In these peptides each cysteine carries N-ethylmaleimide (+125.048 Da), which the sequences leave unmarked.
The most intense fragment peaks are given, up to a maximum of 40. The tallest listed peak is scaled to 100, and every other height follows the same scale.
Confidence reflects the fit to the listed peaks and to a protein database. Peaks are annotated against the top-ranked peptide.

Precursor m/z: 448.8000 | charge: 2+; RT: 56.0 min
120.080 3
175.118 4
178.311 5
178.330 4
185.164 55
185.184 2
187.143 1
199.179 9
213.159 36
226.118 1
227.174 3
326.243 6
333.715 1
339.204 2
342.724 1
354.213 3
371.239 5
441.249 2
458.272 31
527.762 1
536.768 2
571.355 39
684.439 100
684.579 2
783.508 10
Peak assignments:
mz,ion
684.439,y6
185.164,a2
571.355,y5
213.159,b2
458.272,y4
783.508,y7
199.179,internal II-CO
326.243,b3
371.239,y3
175.118,y1
227.174,internal II
354.213,y3-NH3
441.249,y4-NH3
342.724,y6++
333.715,y6-H2O++
Best hit: IVIISPVR
ID confidence: confident, 99%
Modifications: none | Elemental formula: C42H77N11O10 | Intensity explained: 93% | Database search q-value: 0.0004 | Precursor neutral mass: 895.585 Da

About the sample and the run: The study covers Yarrowia lipolytica and Rhodotorula toruloides. Conditions of this sample: strain: IFO0880; material: cells; method: label-free data-dependent acquisition, Orbitrap Fusion Lumos. Proteins were proteolysed with trypsin. The experiment used HCD for fragmentation.